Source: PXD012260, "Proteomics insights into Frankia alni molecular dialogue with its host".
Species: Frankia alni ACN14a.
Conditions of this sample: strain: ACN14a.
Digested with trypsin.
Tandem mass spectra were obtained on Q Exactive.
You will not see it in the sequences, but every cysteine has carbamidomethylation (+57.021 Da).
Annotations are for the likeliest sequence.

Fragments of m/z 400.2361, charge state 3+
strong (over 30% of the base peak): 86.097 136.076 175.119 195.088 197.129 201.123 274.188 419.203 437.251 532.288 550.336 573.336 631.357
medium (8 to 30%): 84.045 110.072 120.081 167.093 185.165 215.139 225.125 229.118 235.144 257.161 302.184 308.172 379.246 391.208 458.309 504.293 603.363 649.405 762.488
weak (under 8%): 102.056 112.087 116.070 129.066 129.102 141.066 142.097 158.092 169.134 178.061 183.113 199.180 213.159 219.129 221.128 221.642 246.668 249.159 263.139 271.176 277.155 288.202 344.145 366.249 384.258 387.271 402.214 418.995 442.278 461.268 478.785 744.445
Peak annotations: Imm-E-18 = 84.045; Imm-L/I = 86.097; a1 = 102.056; Imm-H = 110.072; Imm-R-17 = 112.087; Imm-Y = 136.076; y1-17 = 158.092; internal-GH-28 = 167.093; y1 = 175.119; internal-LV-28 = 185.165; internal-GH = 195.088; internal-LV = 213.159; a2 = 215.139; y3(2+) = 219.129; b2-18 = 225.125; internal-YV-28 = 235.144; internal-LY-28 = 249.159; y2-17 = 257.161; internal-YV = 263.139; y2 = 274.188; internal-LY = 277.155; internal-LGH = 308.172; b4-18 = 419.203; y3 = 437.251; y8(2+) = 478.785; b5-18 = 532.288; y4 = 550.336; b6-18 = 631.357; y5 = 649.405; b7-18 = 744.445; y6 = 762.488
Best candidate: ELGHLVLYVR
Confidence in the match: very high, 99%
Formula: C56H91N15O14 | Calculated monoisotopic mass: 1197.6870 Da | Explained intensity: 66% | Bond coverage: 7 of 9 | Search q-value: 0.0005 | Source protein: VOC domain-containing protein (FRAAL1366, Q0RQZ7) | Organism: Frankia alni | Residues whose order the peaks leave open: E1-L2, G3-H4